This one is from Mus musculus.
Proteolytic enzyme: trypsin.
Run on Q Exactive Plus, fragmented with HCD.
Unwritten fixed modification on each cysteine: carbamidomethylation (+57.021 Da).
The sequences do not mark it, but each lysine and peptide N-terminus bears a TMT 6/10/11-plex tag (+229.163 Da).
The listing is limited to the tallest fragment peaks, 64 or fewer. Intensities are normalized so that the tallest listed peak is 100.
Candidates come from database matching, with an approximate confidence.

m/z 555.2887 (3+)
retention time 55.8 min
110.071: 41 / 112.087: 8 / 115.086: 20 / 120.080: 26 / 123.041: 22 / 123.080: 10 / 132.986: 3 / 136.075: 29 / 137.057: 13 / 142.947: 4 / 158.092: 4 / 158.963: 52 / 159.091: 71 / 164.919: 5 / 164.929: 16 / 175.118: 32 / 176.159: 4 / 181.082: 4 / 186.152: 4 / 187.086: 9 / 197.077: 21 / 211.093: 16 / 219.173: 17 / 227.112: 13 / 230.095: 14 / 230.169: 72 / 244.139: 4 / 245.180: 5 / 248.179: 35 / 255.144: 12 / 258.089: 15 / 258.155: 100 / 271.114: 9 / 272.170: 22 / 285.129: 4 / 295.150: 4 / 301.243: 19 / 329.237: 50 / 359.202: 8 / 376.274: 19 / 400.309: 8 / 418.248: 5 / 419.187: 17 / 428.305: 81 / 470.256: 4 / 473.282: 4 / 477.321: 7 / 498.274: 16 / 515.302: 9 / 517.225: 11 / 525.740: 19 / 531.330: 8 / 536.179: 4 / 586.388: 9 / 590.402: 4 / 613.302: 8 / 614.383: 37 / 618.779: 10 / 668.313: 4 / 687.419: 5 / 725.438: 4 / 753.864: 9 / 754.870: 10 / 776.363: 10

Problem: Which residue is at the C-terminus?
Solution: Arginine, i.e. R.

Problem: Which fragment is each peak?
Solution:
m/z 175.118: y1
m/z 272.170: y2
m/z 515.302: y4
m/z 258.155: y4^2+
m/z 525.740: y8^2+
m/z 618.779: y9^2+
m/z 668.313: y10^2+
m/z 329.237: b1
m/z 428.305: b2
m/z 614.383: b3
m/z 158.092: y1-NH3
m/z 255.144: y2-NH3
m/z 498.274: y4-NH3
m/z 613.302: y5-NH3
m/z 776.363: y6-NH3
m/z 517.225: y8-NH3^2+
m/z 301.243: a1
m/z 400.309: a2
m/z 586.388: a3
m/z 230.095: internal PC-CO
m/z 244.139: internal SR
m/z 258.089: internal PC
m/z 536.179: internal PCYD
m/z 112.087: immonium R-NH3
m/z 136.075: immonium Y
m/z 159.091: immonium W
m/z 230.169: whole tag

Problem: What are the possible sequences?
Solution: VVWPCYDSRPR (prob. 99%)

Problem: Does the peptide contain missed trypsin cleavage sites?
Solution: None were missed.

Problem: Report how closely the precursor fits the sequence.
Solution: The m/z calculates to 555.2907, so the error is -3.6 ppm.

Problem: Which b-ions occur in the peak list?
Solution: b1, b2 and b3.